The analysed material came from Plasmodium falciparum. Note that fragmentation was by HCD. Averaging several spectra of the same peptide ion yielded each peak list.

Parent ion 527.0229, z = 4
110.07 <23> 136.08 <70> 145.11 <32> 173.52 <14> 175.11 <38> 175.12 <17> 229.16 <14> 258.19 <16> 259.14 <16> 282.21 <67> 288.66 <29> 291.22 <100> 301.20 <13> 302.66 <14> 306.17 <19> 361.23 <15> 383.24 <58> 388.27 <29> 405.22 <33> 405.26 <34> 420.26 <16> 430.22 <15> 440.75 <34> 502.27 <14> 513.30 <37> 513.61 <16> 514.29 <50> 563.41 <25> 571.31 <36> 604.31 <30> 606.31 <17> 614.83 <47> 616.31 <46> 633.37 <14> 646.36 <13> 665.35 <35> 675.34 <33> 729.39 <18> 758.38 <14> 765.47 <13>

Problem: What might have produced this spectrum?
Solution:
1. [+144.1021]-LWC[+57.0215]ATTSNFDSDK[+144.1021]K[+144.1021] [0.99]

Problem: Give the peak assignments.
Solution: 145.11 = whole tag; 258.19 = b1; 282.21 = y2 2+; 291.22 = y1; 383.24 = y4 2+; 440.75 = y5 2+; 514.29 = y6 2+; 563.41 = y2; 571.31 = y7 2+; 604.31 = b3; 606.31 = y8-NH3 2+; 614.83 = y8 2+; 665.35 = y9 2+; 675.34 = b4; 758.38 = b5-H2O; 765.47 = y4

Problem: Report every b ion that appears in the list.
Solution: b1, b3 and b4.